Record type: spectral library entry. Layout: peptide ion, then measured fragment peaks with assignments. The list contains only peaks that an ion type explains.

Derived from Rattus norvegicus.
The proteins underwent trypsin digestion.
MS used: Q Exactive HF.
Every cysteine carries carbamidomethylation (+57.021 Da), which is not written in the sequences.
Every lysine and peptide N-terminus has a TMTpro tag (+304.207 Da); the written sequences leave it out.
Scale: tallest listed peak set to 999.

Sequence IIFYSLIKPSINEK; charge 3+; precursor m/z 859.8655
120.081  209 (imm. F)
136.076  170 (imm. Y)
305.215  397 (cleaved tag)
390.304  143 (a(1))
418.299  452 (b(1))
451.320  461 (y(1))
531.383  267 (b(2))
580.362  74 (y(2))
678.452  199 (b(3))
694.405  174 (y(3))
841.515  213 (b(4))
894.525  76 (y(5))
928.545  188 (b(5))
991.575  999 (y(6))
1023.612  106 (b(6)-H2O)
1041.632  209 (b(6))
1154.717  237 (b(7))
1423.877  301 (y(7))
1536.965  91 (y(8))
1587.018  598 (b(8))
2047.206  152 (y(12))
2577.585  960 (parent)
How sure: 99%

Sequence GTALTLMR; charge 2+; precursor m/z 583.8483
112.087  20 (imm. R-NH3)
158.092  40 (y(1)-NH3)
175.119  221 (y(1))
289.133  58 (y(2)-NH3)
305.215  33 (cleaved tag)
306.159  20 (y(2))
362.236  18 (b(1))
402.217  21 (y(3)-NH3)
419.241  23 (y(3))
463.284  32 (b(2))
520.292  22 (y(4))
534.321  98 (b(3))
574.842  20 (parent-H2O²⁺)
619.410  16 (a(4))
633.374  16 (y(5))
647.404  114 (b(4))
704.417  46 (y(6))
730.442  121 (b(5)-H2O)
748.452  188 (b(5))
805.459  21 (y(7))
843.526  40 (b(6)-H2O)
861.536  72 (b(6))
1166.688  999 (parent)
How sure: 99%

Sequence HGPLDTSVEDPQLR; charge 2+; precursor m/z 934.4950
175.119  61 (y(1))
226.118  28 (internal-PQ)
288.203  11 (y(2))
305.214  41 (cleaved tag)
339.202  12 (internal-PQL)
414.278  93 (a(1))
442.273  173 (b(1))
496.287  48 (y(4)-NH3)
499.295  74 (b(2))
513.314  999 (y(4))
611.315  10 (y(5)-NH3)
628.341  35 (y(5))
681.437  12 (a(4))
709.431  23 (b(4))
757.385  10 (y(6))
824.458  97 (b(5))
943.483  18 (y(8))
1012.537  12 (b(7))
1044.531  154 (y(9))
1111.608  16 (b(8))
1159.560  25 (y(10))
1240.650  32 (b(9))
1337.665  24 (b(10)-H2O)
1355.676  276 (b(10))
1369.695  78 (y(12))
1426.717  180 (y(13))
1562.774  17 (b(12)-H2O)
1563.776  29 (b(12)-H2O isotope)
1867.980  565 (parent)
How sure: 99%

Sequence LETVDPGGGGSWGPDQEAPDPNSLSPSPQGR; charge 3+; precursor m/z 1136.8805
159.092  94 (imm. W)
175.119  30 (y(1))
212.103  62 (internal-PN)
213.087  77 (internal-DP)
232.140  61 (y(2))
270.109  43 (internal-DPG)
281.124  33 (internal-PNS-H2O)
299.135  47 (internal-PNS)
341.145  70 (internal-PDQ)
398.167  44 (internal-GPDQ)
418.298  87 (b(1))
424.182  27 (internal-PDPN)
440.225  26 (y(4)-NH3)
457.251  160 (y(4))
470.188  44 (internal-PDQE)
541.225  45 (internal-PDQEA)
544.284  30 (y(5))
547.341  96 (b(2))
624.305  29 (y(6)-NH3)
641.336  547 (y(6))
648.389  119 (b(3))
711.335  34 (y(7)-NH3)
719.462  33 (a(4))
728.369  545 (y(7))
729.446  42 (b(4)-H2O)
747.457  210 (b(4))
841.452  98 (y(8))
844.473  38 (b(5)-H2O)
862.483  999 (b(5))
928.484  145 (y(9))
1016.559  69 (b(7))
1042.527  33 (y(10))
1073.579  83 (b(8))
1122.554  52 (y(11)-NH3)
1130.601  85 (b(9))
1139.580  940 (y(11))
1187.623  98 (b(10))
1246.662  25 (a(11))
1254.607  40 (y(12))
1256.645  93 (b(11)-H2O)
1274.657  152 (b(11))
1334.638  31 (y(13)-NH3)
1351.660  686 (y(13))
1422.698  263 (y(14))
1432.740  67 (a(12))
1442.724  96 (b(12)-H2O)
1460.734  100 (b(12))
1499.745  67 (b(13)-H2O)
1517.756  93 (b(13))
1551.740  62 (y(15))
1891.877  44 (y(18))
1948.900  52 (y(19))
How sure: 99%

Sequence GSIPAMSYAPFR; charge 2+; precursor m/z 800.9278
120.081  14 (imm. F)
136.076  39 (imm. Y)
175.119  56 (y(1))
305.161  17 (y(2)-NH3)
305.214  20 (cleaved tag)
362.236  30 (b(1))
387.170  12 (internal-PAMS)
402.214  101 (y(3)-NH3)
419.240  53 (y(3))
421.272  18 (a(2))
449.268  99 (b(2))
473.250  22 (y(4)-NH3)
490.277  26 (y(4))
534.357  61 (a(3))
544.342  14 (b(3)-H2O)
562.352  138 (b(3))
621.270  29 (internal-PAMSYA)
653.340  20 (y(5))
730.442  57 (b(5))
740.372  25 (y(6))
861.482  25 (b(6))
871.412  19 (y(7))
930.504  28 (b(7)-H2O)
942.449  16 (y(8))
948.514  41 (b(7))
1022.477  35 (y(9)-NH3)
1039.503  284 (y(9))
1083.584  13 (a(8))
1111.578  29 (b(8))
1152.587  45 (y(10))
1182.614  42 (b(9))
1239.620  39 (y(11))
1600.847  999 (parent)
How sure: 99%

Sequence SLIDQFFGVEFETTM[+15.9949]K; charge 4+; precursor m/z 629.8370
120.081  999 (imm. F)
157.097  88 (internal-GV)
201.123  22 (internal-ID-CO)
205.097  54 (internal-FG)
229.118  94 (internal-ID)
244.093  128 (internal-DQ)
249.123  64 (internal-EF-CO)
259.108  41 (internal-EF-H2O)
267.149  46 (internal-FF-CO)
277.118  76 (internal-EF)
286.140  70 (internal-GVE)
295.144  31 (internal-FF)
304.165  35 (internal-FGV)
305.214  79 (cleaved tag)
352.166  42 (internal-FFG)
392.246  163 (b(1))
433.208  49 (internal-FGVE)
451.320  366 (y(1))
477.335  53 (a(2))
487.320  53 (b(2)-H2O)
505.330  635 (b(2))
534.357  225 (y(2)-CH4SO)
590.419  51 (a(3))
598.355  286 (y(2))
618.414  524 (b(3))
635.404  132 (y(3)-CH4SO)
699.403  213 (y(3))
733.441  472 (b(4))
736.452  136 (y(4)-CH4SO)
800.450  178 (y(4))
833.506  58 (a(5))
861.499  597 (b(5))
865.495  71 (y(5)-CH4SO)
911.484  28 (y(5)-H2O)
929.493  80 (y(5))
980.573  49 (a(6))
1008.568  143 (b(6))
1012.563  46 (y(6)-CH4SO)
1058.551  47 (y(6)-H2O)
1076.562  54 (y(6))
1141.606  27 (y(7)-CH4SO)
1155.637  36 (b(7))
1212.658  51 (b(8))
How sure: 99%